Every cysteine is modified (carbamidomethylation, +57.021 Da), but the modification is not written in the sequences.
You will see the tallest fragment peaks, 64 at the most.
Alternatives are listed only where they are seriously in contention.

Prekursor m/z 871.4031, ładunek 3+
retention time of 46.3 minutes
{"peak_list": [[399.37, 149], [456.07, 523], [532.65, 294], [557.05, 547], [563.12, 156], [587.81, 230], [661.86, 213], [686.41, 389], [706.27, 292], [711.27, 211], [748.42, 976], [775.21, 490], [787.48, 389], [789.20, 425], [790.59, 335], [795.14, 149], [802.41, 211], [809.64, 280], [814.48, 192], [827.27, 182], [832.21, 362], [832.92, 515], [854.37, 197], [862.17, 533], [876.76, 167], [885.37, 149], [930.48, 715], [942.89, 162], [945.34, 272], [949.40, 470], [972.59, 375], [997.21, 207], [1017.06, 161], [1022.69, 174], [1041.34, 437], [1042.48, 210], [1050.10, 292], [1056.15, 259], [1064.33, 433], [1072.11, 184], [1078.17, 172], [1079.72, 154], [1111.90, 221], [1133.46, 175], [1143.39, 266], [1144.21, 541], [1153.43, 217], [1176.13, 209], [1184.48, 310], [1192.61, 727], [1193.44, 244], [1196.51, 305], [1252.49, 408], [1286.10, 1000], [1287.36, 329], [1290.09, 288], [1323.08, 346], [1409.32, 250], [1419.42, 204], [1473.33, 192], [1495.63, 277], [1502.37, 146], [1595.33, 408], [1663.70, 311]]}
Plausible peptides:
1. DILDEEHGSFFEEDPVYELSGGK 90%
Calculated monoisotopic mass: 2611.1602 Da
Mass error: +10.4 ppm
Matched intensity: 23%
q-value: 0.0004
Protein: Uncharacterized protein (C8U37_107110, A0A2T5ILN5)
Position in protein: 86-108
Taxon: Trichococcus patagoniensis
Precursor neutral mass: 2611.187 Da
Residues whose order the peaks leave open: D1-I2, L3-F10, P15-V16, Y17-L19, S20-K23
Interpreted peaks:
mz,ion
532.65,y10 2+
661.86,y12 2+
775.21,b13 2+
832.21,b14 2+
930.48,b16 2+
949.40,y9 or y17 2+
1064.33,y10
1133.46,b19 2+
1143.39,b10
1192.61,y21 2+
1419.42,b12
1663.70,b14

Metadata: Sample source (organism): Trichococcus patagoniensis. Enzymatic digestion was performed using trypsin. Instrument and fragmentation method: LTQ Orbitrap, CID. Fragment masses are of low resolution, good to about 0.5 m/z.